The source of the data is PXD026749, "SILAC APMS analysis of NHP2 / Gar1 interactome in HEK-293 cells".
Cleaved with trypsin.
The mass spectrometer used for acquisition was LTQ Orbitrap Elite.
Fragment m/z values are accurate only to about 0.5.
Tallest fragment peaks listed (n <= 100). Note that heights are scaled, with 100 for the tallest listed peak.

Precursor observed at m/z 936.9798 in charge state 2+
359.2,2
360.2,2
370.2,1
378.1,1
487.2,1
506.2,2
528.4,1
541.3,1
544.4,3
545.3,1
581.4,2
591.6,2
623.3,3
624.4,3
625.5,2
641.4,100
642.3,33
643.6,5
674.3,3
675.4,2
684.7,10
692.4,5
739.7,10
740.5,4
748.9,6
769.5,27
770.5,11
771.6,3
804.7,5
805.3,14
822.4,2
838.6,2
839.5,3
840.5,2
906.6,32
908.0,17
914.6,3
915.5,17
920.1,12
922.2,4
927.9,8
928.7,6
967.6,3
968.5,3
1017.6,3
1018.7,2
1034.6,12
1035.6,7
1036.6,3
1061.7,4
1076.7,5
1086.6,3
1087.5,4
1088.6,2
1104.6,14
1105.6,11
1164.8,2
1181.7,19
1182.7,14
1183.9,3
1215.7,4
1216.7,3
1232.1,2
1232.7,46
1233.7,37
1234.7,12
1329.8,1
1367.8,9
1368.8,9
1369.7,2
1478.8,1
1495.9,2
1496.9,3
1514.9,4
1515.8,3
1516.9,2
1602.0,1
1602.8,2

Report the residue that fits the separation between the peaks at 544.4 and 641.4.
gap=97.0; residue=proline (P); residue mass=97.1

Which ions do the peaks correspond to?
359.2 is y3, 544.4 is y5, 641.4 is y6, 769.5 is y7, 906.6 is y8, 1034.6 is y9, 1181.7 is y10, 1367.8 is y11, 684.7 is y11 2+, 805.3 is y13 2+, 692.4 is b5, 839.5 is b6, 967.6 is b7, 1104.6 is b8, 1232.7 is b9, 1514.9 is b12, 623.3 is y6-H2O, 624.4 is y6-NH3, 1017.6 is y9-NH3, 674.3 is b5-H2O, 822.4 is b6-NH3, 1086.6 is b8-H2O, 1087.5 is b8-NH3, 1215.7 is b9-NH3, 1496.9 is b12-H2O, 1076.7 is a8, 927.9 is prec-H2O 2+, 545.3 is y5 isotope, 642.3 is y6 isotope, 770.5 is y7 isotope, 1018.7 is y9-NH3 isotope, 1035.6 is y9 isotope, 1088.6 is b8-NH3 isotope, 1105.6 is b8 isotope, 1182.7 is y10 isotope, 1216.7 is b9-NH3 isotope, 1233.7 is b9 isotope, 1515.8 is b12 isotope

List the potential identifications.
TYLQWFQHKPGQSPR (confident)

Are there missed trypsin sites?
None present.

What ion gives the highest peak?
m/z 641.4 = y6; the last 6 residues (PGQSPR), charge 1+.

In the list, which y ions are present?
y3, y5, y6, y7, y8, y9, y10, y11 and y13.